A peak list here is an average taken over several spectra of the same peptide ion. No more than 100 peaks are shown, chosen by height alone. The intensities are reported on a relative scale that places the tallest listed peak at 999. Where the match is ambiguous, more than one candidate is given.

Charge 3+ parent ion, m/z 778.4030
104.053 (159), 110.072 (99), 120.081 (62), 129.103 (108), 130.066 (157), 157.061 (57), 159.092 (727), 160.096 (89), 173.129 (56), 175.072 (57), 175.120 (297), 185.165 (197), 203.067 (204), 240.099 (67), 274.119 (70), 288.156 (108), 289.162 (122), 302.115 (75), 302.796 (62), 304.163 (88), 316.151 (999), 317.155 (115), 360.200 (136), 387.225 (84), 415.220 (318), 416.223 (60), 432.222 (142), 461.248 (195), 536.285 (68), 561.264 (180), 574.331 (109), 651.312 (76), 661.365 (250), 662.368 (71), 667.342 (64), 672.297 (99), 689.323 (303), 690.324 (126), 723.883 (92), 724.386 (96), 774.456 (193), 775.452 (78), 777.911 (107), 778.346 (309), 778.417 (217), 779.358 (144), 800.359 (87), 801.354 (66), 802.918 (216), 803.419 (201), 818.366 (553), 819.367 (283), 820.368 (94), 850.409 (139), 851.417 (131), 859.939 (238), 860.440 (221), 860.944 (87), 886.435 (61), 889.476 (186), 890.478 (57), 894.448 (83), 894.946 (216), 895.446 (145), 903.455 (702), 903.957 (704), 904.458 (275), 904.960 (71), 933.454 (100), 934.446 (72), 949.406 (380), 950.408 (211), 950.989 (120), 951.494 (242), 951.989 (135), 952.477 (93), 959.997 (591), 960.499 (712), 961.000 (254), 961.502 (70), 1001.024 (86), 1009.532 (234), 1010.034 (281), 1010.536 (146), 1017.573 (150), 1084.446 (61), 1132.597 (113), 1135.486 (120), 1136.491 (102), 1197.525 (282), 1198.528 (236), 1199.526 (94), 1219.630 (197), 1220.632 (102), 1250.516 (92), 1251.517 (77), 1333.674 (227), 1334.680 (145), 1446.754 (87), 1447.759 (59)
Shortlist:
* SDIVLSNGTLNSDKDLSLTAGGR, confident, 99%
Bond coverage: 19 of 22
Stretches of unproven order: S1-D2, G8-T9
Explained peaks: y1 (175.120), y3 (289.162), y4 (360.200), y5 (461.248), y6 (574.331), y7 (661.365), y8 (774.456), y9 (889.476), y10 (1017.573), y11 (1132.597), y12 (1219.630), y13 (1333.674), y13^2 (667.342), y14 (1446.754), y14^2 (723.883), y16^2 (802.918), y17^2 (859.939), y18^2 (903.455), y19^2 (959.997), y20^2 (1009.532), b2 (203.067), b3 (316.151), b4 (415.220), y18-H2O^2 (894.448), y18-NH3^2 (894.946), y19-H2O^2 (950.989), y20-NH3^2 (1001.024), a2 (175.072), a3 (288.156), a4 (387.225), b3 13C (317.155), b4 13C (416.223), y7 13C (662.368), y14^2 13C (724.386), y8 13C (775.452), y16^2 13C (803.419), y17^2 13C (860.440), y17^2 13C2 (860.944), y9 13C (890.478), y18-NH3^2 13C (895.446), y18^2 13C (903.957), y18^2 13C2 (904.458), y18^2 13C3 (904.960), y19-H2O^2 13C (951.494), y19-H2O^2 13C2 (951.989), y19-H2O^2 13C3 (952.477), y19^2 13C (960.499), y19^2 13C2 (961.000), y19^2 13C3 (961.502), y20^2 13C (1010.034), y20^2 13C2 (1010.536), y12 13C (1220.632), y13 13C (1334.680), y14 13C (1447.759)

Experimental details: The sample was obtained from Escherichia coli. Note that fragmentation was by HCD.